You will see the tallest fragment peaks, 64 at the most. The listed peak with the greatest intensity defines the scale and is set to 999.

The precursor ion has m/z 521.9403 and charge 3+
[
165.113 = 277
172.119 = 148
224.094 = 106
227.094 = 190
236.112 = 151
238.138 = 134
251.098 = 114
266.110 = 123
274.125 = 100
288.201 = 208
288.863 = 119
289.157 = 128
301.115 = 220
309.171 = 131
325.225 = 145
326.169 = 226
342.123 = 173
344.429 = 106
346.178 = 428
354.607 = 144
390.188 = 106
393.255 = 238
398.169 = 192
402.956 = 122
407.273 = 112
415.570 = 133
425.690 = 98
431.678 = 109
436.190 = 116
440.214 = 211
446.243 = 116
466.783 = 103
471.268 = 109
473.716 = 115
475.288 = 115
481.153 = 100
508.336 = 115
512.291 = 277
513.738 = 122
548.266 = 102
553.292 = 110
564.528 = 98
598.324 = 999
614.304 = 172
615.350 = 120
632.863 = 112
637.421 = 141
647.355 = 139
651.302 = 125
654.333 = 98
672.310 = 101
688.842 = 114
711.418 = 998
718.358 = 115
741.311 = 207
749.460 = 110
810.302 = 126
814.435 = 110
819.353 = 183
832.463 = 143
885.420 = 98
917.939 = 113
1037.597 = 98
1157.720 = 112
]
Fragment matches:
288.20: y2
301.12: b3
326.17: internal-PEV
398.17: b4
440.21: internal-PEVN
553.29: internal-PEVNL
598.32: y4
711.42: y5
1037.60: y8
Plausible peptides: {"NADPEVNLLFYLR": 0.99}
Modifications: none; Molecular formula: C72H110N18O21; Taxon: Rattus norvegicus; Precursor neutral mass: 1562.799 Da

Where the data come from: The sample was prepared from Rattus norvegicus. Sample details: strain: Sprague-Dawley; material: liver tissue. The sample was digested using trypsin. Data acquired on impact II.